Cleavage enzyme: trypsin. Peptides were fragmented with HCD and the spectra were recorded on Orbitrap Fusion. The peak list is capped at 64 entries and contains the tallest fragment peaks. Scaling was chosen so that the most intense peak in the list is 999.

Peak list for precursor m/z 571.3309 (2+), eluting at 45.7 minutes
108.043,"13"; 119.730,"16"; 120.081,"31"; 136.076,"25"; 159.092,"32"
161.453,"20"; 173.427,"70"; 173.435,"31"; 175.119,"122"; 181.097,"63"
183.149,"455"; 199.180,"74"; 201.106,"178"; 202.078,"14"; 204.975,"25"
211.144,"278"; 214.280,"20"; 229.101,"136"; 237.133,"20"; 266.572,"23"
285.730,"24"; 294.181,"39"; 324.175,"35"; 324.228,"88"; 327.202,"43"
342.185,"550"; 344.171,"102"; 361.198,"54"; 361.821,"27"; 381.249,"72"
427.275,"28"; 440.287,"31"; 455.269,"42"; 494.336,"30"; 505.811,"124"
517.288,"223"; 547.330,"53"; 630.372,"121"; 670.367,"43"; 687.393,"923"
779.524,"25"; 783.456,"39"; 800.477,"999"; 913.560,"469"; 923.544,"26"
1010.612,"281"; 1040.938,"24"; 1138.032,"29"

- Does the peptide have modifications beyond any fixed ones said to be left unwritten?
  Negative.

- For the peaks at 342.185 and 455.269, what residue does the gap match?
  For a gap of 113.084, the match is leucine or isoleucine (L/I), with residue mass 113.084.

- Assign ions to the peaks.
  y1 at 175.119, y2 at 361.198, y4 at 517.288, y5 at 630.372, y6 at 687.393, y7 at 800.477, y8 at 913.560, y9 at 1010.612, y9++ at 505.811, b2 at 229.101, b3 at 342.185, b4 at 455.269, y2-NH3 at 344.171, y6-NH3 at 670.367, y7-NH3 at 783.456, b3-H2O at 324.175, a2 at 201.106, a4 at 427.275, PI-CO internal at 183.149, PI internal at 211.144, PII internal at 324.228, GLGV internal at 327.202, PIIG internal at 381.249, PIIGL internal at 494.336, imm(W) at 159.092

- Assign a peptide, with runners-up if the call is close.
  - MPIIGLGVWR (prob. 99%)